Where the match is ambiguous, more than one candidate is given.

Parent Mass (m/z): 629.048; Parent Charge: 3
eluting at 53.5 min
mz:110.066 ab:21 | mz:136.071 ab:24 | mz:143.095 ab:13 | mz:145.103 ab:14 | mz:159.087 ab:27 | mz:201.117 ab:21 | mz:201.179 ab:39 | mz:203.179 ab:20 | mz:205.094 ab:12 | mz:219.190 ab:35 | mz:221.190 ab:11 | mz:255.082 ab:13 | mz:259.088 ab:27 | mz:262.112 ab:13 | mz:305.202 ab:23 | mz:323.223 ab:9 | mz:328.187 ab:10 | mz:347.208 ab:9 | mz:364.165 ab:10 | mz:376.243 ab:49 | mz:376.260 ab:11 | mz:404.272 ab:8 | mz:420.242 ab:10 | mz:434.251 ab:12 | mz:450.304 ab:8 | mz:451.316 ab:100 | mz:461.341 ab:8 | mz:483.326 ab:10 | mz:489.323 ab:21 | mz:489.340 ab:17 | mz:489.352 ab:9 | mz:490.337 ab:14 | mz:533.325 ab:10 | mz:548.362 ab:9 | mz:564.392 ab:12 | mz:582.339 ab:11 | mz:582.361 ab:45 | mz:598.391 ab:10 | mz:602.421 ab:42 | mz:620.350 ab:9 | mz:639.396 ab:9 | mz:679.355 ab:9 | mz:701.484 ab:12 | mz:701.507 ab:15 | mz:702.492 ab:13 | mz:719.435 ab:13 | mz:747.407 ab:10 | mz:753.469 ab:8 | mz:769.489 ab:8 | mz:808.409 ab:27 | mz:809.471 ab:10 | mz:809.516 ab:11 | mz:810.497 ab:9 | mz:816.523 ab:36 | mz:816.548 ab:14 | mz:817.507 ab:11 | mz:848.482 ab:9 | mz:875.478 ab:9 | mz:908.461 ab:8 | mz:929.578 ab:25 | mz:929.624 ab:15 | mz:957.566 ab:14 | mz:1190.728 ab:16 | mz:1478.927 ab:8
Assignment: (+304.21)-AILVN(+0.98)IFGGIMK(+304.21) (confidence 0.99)
Molecular formula: C74[13C]14H149N19[15N]2O21S
Intensity explained: 32%
Cleavages seen: 9 of 11
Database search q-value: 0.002
Order not fixed by the main ion series: I6-F7
Peak identities: 451.32 [y(1)], 582.36 [y(2)], 809.47 [y(5)], 376.24 [b(1)], 489.34 [b(2)], 602.42 [b(3)], 701.48 [b(4)], 816.52 [b(5)], 1190.73 [b(9)], 461.34 [a(2)], 328.19 [LVN(+0.98) internal]

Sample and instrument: Source species: Arachis hypogaea. Experimental condition: run type: fraction series; material: shell; extract: high-pH reversed-phase peptide fraction; itraq channels: mixed treatment conditions. Protease used: trypsin. Measured on TripleTOF 5600.